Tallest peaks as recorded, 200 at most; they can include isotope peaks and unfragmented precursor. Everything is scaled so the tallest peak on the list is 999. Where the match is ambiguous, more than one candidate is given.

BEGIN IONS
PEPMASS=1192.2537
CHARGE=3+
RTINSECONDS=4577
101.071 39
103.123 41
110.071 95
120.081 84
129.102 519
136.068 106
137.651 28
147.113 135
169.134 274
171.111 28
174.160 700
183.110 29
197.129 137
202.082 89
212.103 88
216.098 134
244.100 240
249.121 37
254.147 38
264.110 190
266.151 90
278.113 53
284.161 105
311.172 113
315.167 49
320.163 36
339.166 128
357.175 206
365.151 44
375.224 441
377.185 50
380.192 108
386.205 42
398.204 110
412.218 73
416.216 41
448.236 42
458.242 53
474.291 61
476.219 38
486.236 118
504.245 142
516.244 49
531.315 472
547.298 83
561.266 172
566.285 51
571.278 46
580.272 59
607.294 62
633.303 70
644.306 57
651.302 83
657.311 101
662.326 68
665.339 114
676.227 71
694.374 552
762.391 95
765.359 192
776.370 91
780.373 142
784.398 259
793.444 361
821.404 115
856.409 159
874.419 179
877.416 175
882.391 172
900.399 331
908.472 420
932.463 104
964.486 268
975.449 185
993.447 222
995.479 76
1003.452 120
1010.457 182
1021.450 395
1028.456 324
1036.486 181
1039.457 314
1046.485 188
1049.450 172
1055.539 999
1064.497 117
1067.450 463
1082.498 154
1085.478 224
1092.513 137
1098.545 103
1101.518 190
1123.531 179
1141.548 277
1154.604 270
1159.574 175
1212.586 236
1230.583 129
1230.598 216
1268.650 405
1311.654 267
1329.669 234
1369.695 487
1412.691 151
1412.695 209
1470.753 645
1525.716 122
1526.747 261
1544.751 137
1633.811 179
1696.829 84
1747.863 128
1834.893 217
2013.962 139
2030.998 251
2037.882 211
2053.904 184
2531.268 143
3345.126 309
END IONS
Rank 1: ENLFFNH[+15.9949]QLAVTNPVSNYTTNVFDVYGVIDK
Confidence: 75%
Other contenders: other 25%
Measured neutral mass: 3573.739 Da
Annotation:
1055.539  y9
1470.753  y13
694.374  y6
129.102  y1-H2O
1369.695  y12
531.315  y5
375.224  y3
908.472  y8
1268.650  y11
793.444  y7
900.399  b7-H2O
1028.456  b8-H2O
1141.548  b9-H2O
169.134  internal PV-CO
1154.604  y10
1311.654  b11-H2O
1526.747  b13-H2O
2030.998  y18
1212.586  b10-H2O
1329.669  b11
1834.893  y16
1412.695  b12-H2O
357.175  b3
765.359  b6
1046.485  b8
1123.531  y20^2
874.419  y15^2
1633.811  y14
1159.574  b9
561.266  internal PVSNY
504.245  b4
2013.962  y18-NH3
1544.751  b13
197.129  internal PV
147.113  y1
216.098  a2
1230.583  b10
1747.863  y15
339.166  b3-H2O
486.236  b4-H2O
1064.497  y19-NH3^2
821.404  b14^2
665.339  b11^2
311.172  internal NPV
398.204  internal NPVS
284.161  internal PVS
110.071  H immonium
266.151  internal PVS-H2O
202.082  internal SN
212.103  internal NP
120.081  F immonium
651.302  b5
412.218  internal VTNP
633.303  b5-H2O
607.294  b10-NH3^2
474.291  y4
580.272  b9^2
278.113  internal NY
315.167  internal VTN
571.278  b9-H2O^2
386.205  internal AVTN
416.216  internal TTNV
101.071  Q immonium
320.163  internal VYG
171.111  internal AV

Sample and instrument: Digestion was done with trypsin.